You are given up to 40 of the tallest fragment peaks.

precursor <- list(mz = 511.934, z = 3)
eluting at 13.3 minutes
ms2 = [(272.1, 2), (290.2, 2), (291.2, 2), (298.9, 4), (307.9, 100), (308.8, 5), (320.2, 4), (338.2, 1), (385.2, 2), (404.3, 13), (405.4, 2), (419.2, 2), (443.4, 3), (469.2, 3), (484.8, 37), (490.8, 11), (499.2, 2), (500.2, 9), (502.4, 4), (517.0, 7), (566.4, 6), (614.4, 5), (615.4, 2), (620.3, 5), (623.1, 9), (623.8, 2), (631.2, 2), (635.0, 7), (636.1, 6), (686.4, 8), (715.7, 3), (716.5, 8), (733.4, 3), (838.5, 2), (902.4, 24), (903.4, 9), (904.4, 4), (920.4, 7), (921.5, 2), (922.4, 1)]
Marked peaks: 404.3 -> y3+ +TKR; 614.4 -> y5+ +PL; 307.9 -> y5++; 443.4 -> y7++ +RD; 517.0 -> y8++ +M(+15.99); 623.1 -> y10++ +LV; 920.4 -> b7+; 385.2 -> b3-H2O+; 902.4 -> b7-H2O+; 500.2 -> b8-H2O++; 405.4 -> y3+ 13C; 615.4 -> y5+ 13C; 903.4 -> b7-H2O+ 13C; 921.5 -> b7+ 13C
Likeliest peptide: EC(+57.02)LVM(+15.99)RDPLTKR (99%)
Modified residues: carbamidomethylation on C2 and oxidation on M5
Chemical formula: C63H112N20O20S2
Intensity explained: 59%
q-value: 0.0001
Residues whose order the peaks leave open: E1-C2, L3-V4, R6-D7, P8-L9, T10-R12

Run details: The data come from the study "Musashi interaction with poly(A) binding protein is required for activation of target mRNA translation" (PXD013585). The specimen is from Xenopus laevis. Sample conditions: material: oocytes; extract: glutathione pull-down, in-gel tryptic digest. Protein cleavage by trypsin. The data come from LTQ Orbitrap Velos. Fragments were measured at unit resolution, so match them within 0.5 m/z.